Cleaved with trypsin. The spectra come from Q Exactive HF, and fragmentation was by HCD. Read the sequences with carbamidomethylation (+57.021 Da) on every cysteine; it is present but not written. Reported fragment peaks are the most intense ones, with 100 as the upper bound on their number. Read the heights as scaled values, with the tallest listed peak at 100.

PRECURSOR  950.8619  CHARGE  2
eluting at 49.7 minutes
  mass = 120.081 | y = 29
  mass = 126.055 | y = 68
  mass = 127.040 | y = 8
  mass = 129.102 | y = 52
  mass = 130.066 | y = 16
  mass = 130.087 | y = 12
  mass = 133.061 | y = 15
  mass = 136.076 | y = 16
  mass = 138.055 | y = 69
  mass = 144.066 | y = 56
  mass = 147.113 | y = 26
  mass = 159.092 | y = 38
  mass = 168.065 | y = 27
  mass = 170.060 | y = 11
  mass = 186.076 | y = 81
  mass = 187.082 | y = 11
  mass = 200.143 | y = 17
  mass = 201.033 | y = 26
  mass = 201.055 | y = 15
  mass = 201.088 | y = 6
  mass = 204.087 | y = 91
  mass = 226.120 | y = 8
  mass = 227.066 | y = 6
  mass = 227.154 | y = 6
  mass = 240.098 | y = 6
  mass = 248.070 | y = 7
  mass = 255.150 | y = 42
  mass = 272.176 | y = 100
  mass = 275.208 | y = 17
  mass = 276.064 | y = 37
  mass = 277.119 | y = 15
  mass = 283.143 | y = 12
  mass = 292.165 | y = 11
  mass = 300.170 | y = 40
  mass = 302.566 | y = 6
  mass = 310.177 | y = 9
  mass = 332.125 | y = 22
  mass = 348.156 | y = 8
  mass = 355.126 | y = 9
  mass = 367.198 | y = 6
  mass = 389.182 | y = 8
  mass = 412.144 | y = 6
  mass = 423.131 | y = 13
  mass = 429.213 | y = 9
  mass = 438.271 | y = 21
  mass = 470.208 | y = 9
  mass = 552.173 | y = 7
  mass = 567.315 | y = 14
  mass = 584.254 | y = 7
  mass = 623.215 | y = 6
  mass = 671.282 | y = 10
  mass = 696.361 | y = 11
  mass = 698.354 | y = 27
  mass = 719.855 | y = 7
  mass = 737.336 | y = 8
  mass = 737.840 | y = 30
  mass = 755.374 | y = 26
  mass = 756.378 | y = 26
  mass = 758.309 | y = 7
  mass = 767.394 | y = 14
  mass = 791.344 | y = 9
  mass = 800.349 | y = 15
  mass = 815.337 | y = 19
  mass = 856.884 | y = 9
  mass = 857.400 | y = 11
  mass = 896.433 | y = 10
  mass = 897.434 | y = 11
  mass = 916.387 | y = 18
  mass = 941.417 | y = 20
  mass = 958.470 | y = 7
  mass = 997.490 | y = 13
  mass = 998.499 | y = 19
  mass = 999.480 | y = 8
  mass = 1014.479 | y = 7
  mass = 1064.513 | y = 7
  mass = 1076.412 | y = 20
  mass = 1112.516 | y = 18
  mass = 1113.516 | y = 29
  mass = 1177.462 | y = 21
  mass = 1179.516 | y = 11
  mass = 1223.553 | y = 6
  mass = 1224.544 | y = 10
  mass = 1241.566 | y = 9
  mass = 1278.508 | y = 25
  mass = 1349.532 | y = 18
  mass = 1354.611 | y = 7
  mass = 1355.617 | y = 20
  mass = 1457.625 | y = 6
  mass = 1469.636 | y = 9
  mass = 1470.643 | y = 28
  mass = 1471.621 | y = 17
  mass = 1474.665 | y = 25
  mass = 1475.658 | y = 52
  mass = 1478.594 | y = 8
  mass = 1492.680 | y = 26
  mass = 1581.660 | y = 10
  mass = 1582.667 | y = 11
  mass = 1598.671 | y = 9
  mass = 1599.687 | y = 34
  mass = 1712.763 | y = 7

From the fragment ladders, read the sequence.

The precursor m/z of 950.8619 at charge 2+ translates to a neutral mass of 1899.709 Da.

y-ion series, C-terminus onward, starting at 19.018 (water plus a proton):
y1 147.113: +128.095 = K
y2 310.177: +163.064 = Y
y3 470.208: +160.031 = C(+57.02)
y4 584.254: +114.046 = N
y5 671.282: +87.028 = S
y6 758.309: +87.027 = S
y7 815.337: +57.028 = G
y8 916.387: +101.050 = T
y9 1076.412: +160.025 = C(+57.02)
y10 1177.462: +101.050 = T
y11 1278.508: +101.046 = T
y12 1349.532: +71.024 = A
y13 1478.594: +129.062 = E
Mass difference, last y ion to MH+: 422.12 = a gap (residues unknown)

b fragments, read from the N-terminus, starting with one proton (1.007):
b2 276.064: +275.057 = perhaps C(+57.02) + D (order unknown)
b3 423.131: +147.067 = F
b4 552.173: +129.042 = E
b5 623.215: +71.042 = A

Result: <gap 275.057>FEATTCTGSSNCYK, incomplete where a mass is shown.

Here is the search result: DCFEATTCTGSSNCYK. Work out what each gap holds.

275.057 Da is DC[Carbamidomethyl], whose residues add up to 275.058.
Whole peptide: calculated 1899.707 Da, measured 1899.709.

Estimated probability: 0.99
Matched peaks:
y1 147.113
y2 310.177
y3 470.208
y4 584.254
y5 671.282
y6 758.309
y7 815.337
y8 916.387
y9 1076.412
y10 1177.462
y11 1278.508
y12 1349.532
y13 1478.594
b2 276.064
b3 423.131
b4 552.173
b5 623.215
y1-H2O 129.102
y1-NH3 130.087
y2-H2O 292.165
a2 248.070
imm. F 120.081
imm. Y 136.076
Further peaks fit a co-eluting peptide: WLEDNQDTEAEEYKK, charge 2, m/z 949.42; its peaks: y2 275.208, b2 300.170, b3 429.213, y3 438.271, y4 567.315, y5 696.361, y6 767.394, y7 896.433, y8 997.490, y9 1112.516, y11 1354.611, y12 1469.636